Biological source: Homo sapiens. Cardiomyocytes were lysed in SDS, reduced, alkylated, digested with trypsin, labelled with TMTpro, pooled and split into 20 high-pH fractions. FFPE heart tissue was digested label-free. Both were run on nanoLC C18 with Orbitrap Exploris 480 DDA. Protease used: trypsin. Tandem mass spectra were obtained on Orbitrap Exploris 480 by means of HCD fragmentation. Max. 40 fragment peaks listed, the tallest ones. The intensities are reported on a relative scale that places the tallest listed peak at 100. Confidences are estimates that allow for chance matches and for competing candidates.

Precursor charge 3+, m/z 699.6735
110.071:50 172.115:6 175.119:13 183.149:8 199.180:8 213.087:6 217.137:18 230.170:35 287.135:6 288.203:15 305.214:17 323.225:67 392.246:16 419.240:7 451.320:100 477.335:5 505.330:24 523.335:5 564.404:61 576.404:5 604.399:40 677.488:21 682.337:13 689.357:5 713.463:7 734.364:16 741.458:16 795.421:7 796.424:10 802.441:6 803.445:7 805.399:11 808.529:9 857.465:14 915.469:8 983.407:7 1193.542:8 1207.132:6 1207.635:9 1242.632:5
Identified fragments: 175.119 y1 +R; 419.240 y3 +FP; 983.407 y8; 1193.542 y10 +PL; 734.364 b4; 805.399 b5 +A; 305.214 intact tag
Best hit: (tmtpro)-ANEDAVPLC(cam)MSADFPR
ID confidence: probable
Mods: a TMTpro tag on the N-terminus and carbamidomethylation on C9 | Molecular formula: C83[13C]7H142N22[15N]2O29S2 | Theoretical neutral mass: 2095.9992 Da | Mass error: -0.2 ppm | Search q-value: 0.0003 | Organism: Homo sapiens | Precursor neutral mass: 2095.999 Da